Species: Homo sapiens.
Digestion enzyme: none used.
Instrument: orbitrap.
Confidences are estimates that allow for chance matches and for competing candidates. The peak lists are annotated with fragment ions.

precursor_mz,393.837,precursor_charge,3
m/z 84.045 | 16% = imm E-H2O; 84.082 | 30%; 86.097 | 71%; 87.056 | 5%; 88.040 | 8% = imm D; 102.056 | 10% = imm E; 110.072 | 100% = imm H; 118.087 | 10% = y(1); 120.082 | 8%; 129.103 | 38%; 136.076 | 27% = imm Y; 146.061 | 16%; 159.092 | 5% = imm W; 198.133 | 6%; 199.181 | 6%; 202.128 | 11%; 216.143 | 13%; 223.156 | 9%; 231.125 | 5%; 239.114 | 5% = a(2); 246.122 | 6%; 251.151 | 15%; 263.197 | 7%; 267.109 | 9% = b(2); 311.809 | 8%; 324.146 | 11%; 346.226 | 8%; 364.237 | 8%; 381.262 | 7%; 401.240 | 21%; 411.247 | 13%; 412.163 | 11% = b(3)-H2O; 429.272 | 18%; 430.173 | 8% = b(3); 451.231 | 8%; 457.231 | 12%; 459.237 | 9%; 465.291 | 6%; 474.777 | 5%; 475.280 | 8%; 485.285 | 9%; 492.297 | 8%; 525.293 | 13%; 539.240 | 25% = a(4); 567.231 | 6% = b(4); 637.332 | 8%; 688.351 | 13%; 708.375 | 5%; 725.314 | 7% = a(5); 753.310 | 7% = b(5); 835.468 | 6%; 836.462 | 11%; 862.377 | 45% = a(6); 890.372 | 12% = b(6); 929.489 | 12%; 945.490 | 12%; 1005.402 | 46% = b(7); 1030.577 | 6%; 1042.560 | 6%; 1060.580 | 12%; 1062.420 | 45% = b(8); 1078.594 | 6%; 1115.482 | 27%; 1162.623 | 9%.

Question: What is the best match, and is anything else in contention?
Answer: HEYHWHDGV
Conf.: 99%
Further peaks fit a co-eluting peptide: HLLQYNHRV, 3+, precursor 393.88. Ions: 251.151 b(2), 364.237 b(3), 411.247 y(3), 492.297 b(4), 525.293 y(4), 688.351 y(5)